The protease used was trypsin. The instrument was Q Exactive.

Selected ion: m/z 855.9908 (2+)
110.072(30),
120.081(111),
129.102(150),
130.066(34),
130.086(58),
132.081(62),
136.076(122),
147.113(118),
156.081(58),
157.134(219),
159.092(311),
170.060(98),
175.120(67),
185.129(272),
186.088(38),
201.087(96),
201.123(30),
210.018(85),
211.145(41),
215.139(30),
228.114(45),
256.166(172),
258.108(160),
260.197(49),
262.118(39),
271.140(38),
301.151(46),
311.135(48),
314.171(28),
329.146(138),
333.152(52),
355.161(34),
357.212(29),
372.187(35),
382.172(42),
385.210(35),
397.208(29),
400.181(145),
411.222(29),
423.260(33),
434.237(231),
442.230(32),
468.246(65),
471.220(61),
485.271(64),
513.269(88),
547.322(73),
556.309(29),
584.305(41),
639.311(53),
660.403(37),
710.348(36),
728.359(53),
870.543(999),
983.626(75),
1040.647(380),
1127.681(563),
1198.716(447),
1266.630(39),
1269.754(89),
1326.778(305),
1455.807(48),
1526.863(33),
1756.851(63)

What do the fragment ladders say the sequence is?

Precursor (2+) at m/z 855.9908: neutral mass 1709.967 Da.

y ladder (C-terminus first), start = water + proton (19.018):
y1 175.120: +156.102 = R
y? 434.237: +259.117 = possibly C + R, or K + M, or M + Q
y? 547.322: +113.085 = L/I
y? 660.403: +113.081 = L/I
y? 870.543: +210.140 = possibly L/I + P
y? 983.626: +113.083 = L/I
y? 1040.647: +57.021 = G
y? 1127.681: +87.034 = S
y? 1198.716: +71.035 = A
y? 1269.754: +71.038 = A
y? 1326.778: +57.024 = G
y? 1455.807: +129.029 = E
y? 1526.863: +71.056 = A
Delta mass, final y ion to intact peptide (MH+): 184.11 = possibly A + L/I

b fragments, read from the N-terminus, starting with one proton (1.007):
b2 185.129: +184.122 = possibly A + L/I
b3 256.166: +71.037 = A
b4 385.210: +129.044 = E
b5 442.230: +57.020 = G
b6 513.269: +71.039 = A
b7 584.305: +71.036 = A
b9 728.359: +144.054 = possibly G + S

So far the sequence reads (184.122 Da)AEGAASGL(210.140 Da)LL(259.117 Da)R, with masses in place of the unread parts. L stands for leucine or isoleucine, which have the same mass.

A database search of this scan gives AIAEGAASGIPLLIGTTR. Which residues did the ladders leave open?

The gap of 184.122 is AI, calculated 184.121.
The gap of 210.140 is PL, calculated 210.137.
The gap of 259.117 is GTT, calculated 259.117.
The whole peptide comes to 1709.968 Da, against 1709.967 measured.

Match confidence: 99%
Fragment assignments:
ion	m/z
a_2	157.134
y_1	175.120
b_2	185.129
internal AE	201.087
internal IP	211.145
b_3	256.166
internal AEG	258.108
internal IAE	314.171
internal AEGA	329.146
a_4	357.212
b_4	385.210
y_4	434.237
b_5	442.230
a_6	485.271
b_6	513.269
y_5	547.322
a_7	556.309
b_7	584.305
y_6	660.403
b_9-H2O	710.348
b_9	728.359
y_8	870.543
y_9	983.626
y_10	1040.647
y_11	1127.681
y_12	1198.716
y_13	1269.754
y_14	1326.778
y_15	1455.807
y_16	1526.863